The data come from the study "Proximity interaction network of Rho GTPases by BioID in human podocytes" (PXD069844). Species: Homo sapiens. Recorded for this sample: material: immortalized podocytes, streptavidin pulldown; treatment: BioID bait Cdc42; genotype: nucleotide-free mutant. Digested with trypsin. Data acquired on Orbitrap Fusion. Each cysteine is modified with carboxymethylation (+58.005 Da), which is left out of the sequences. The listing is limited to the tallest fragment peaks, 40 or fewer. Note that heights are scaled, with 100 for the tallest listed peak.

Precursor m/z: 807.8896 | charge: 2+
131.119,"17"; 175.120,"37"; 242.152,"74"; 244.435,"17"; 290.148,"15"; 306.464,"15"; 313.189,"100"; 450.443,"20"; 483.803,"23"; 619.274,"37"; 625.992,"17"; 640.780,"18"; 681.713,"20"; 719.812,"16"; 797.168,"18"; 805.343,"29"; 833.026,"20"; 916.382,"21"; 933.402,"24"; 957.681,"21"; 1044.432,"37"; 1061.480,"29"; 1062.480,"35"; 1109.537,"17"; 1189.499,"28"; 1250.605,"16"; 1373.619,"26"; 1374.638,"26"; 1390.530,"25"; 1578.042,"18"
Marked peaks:
y1: 175.120
y2: 290.148
y5: 619.274
y7: 805.343
y8: 933.402
b2: 242.152
b3: 313.189
y8-NH3: 916.382
y9-NH3: 1044.432
Interpretation: IQALQQQADEAEDR
Posterior probability: 0.99
Mods: none | Mass error: +0.1 ppm | Bonds covered: 7 of 13 | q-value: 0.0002 | Source protein: Tropomyosin alpha-4 chain (TPM4, P67936) | Neutral mass: 1613.765 Da | Order not fixed by the main ion series: I1-Q2, L4-Q6, A8-D9, E10-E12